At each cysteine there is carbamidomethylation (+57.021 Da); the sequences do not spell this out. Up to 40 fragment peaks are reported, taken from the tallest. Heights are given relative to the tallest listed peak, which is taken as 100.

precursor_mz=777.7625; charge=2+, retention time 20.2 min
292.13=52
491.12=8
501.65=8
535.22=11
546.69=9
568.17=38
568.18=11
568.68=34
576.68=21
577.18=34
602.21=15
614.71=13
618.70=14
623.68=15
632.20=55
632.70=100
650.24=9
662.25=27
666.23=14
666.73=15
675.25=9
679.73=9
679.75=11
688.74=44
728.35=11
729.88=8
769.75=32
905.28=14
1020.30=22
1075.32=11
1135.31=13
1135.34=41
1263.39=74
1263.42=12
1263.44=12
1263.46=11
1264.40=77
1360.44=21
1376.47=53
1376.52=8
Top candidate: GMKDDDY[+79.9663]DDQLC
Reliability: confident, 99%
Elemental formula: C58H88N15O29PS2
Error: +3.4 ppm
Explained intensity: 47%
Bonds covered: 6 of 11
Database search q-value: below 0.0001
From protein: Beta-arrestin-2 (ARRB2, P32121)
Residues: 398-409
Protein's organism: Homo sapiens
Measured neutral mass: 1553.510 Da
Order not shown by the fragments: G1-D6
Peaks accounted for: 292.13 y2, 501.65 b8-H2O++, 535.22 y4, 568.17 b9++, 623.68 b10-NH3++, 632.20 b10++, 650.24 y5, 662.25 b6, 679.73 b11-H2O++, 688.74 b11++, 905.28 b7, 1020.30 b8, 1135.34 b9, 1263.39 b10, 1376.47 b11

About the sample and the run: This one is from Homo sapiens. The sample: strain: HEK293T; material: cell lysate; extract: TiO2 phosphopeptide enrichment. Proteins were digested with trypsin.